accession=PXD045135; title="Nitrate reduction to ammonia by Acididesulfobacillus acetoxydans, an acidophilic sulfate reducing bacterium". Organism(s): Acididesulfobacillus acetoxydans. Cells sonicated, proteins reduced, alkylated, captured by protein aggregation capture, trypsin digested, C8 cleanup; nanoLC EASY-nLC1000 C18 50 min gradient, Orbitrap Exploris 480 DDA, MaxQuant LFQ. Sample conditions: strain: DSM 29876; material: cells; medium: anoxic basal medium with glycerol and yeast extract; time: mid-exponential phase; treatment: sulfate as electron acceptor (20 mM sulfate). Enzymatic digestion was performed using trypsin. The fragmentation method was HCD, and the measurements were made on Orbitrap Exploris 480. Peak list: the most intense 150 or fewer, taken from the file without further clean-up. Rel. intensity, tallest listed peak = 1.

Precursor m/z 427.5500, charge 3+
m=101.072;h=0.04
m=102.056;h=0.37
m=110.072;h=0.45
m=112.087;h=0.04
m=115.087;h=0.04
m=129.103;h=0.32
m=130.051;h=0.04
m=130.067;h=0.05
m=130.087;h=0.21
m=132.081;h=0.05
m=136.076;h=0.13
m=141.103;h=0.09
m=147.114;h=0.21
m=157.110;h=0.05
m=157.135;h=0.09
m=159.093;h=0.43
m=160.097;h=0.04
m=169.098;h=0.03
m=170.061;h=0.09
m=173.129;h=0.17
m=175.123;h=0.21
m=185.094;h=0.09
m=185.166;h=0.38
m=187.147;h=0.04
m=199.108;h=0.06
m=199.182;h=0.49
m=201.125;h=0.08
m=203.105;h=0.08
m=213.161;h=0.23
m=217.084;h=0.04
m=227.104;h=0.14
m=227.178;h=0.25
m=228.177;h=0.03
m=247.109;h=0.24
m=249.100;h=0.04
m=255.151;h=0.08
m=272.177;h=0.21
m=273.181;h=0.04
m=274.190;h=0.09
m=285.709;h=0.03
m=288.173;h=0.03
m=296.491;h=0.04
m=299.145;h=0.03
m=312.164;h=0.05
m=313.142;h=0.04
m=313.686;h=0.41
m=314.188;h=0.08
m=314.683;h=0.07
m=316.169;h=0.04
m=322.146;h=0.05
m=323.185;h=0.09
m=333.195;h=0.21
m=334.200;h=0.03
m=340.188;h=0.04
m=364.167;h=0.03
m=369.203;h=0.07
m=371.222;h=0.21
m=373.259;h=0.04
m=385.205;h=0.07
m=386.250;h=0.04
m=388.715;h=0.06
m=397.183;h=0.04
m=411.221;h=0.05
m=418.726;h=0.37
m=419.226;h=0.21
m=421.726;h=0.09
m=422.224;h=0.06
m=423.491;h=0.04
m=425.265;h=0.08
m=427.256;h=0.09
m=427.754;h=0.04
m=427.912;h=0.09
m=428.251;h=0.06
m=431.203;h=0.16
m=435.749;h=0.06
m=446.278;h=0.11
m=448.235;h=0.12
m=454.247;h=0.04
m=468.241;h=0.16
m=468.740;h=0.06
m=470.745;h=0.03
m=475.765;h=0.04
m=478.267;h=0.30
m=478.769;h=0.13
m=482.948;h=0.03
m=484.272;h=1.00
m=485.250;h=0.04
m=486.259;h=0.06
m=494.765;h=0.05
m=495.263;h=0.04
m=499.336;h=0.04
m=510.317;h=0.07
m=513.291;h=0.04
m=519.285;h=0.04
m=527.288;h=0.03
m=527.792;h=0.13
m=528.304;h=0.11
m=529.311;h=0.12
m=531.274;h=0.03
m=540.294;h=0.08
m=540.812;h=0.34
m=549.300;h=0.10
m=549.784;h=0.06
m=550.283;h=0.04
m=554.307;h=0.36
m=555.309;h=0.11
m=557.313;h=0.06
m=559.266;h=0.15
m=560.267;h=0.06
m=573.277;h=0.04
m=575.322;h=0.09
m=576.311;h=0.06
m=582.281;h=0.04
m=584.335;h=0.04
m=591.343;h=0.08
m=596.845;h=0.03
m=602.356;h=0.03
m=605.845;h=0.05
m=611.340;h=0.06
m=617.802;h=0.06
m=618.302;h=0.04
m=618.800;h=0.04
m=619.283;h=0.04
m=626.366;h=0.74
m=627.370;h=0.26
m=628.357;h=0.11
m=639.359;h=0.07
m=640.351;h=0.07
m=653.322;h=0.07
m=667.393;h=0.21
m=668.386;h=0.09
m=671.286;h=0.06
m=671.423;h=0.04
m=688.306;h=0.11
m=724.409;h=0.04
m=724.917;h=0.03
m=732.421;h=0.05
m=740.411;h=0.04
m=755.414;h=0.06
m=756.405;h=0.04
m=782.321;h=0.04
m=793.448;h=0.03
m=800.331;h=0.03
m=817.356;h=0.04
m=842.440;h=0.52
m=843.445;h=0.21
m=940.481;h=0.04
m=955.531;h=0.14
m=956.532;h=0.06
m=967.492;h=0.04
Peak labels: 101.072 Q immonium, 102.056 a1, 112.087 R-NH3 immonium, 129.103 y1-H2O, 130.087 y1-NH3, 136.076 Y immonium, 147.114 y1, 159.093 W immonium, 160.097 W immonium isotope, 316.169 y2-NH3, 333.195 y2, 334.200 y2 isotope, 431.203 b3-H2O, 446.278 y3, 494.765 y7²⁺, 495.263 y7²⁺ isotope, 557.313 y4-H2O, 559.266 b4-H2O, 560.267 b4-H2O isotope, 575.322 y4, 688.306 b5-H2O, 817.356 b6-H2O
Top candidate: EYRQEELWK
Est. probability: 99%
Calculated mass: 1279.6197 Da | Precursor error: +6.6 ppm | Intensity explained: 17% | Cleavages seen: 5 of 8 | Taxon: Acididesulfobacillus acetoxydans | Measured neutral mass: 1279.628 Da | Order taken from the database: E1-Y2, R3-E5
Probable co-eluting peptide: LLVLSEPPKER/3 at m/z 427.59, with 227.178 b2, 529.311 y4, 626.366 y5, 842.440 y7, 955.531 y8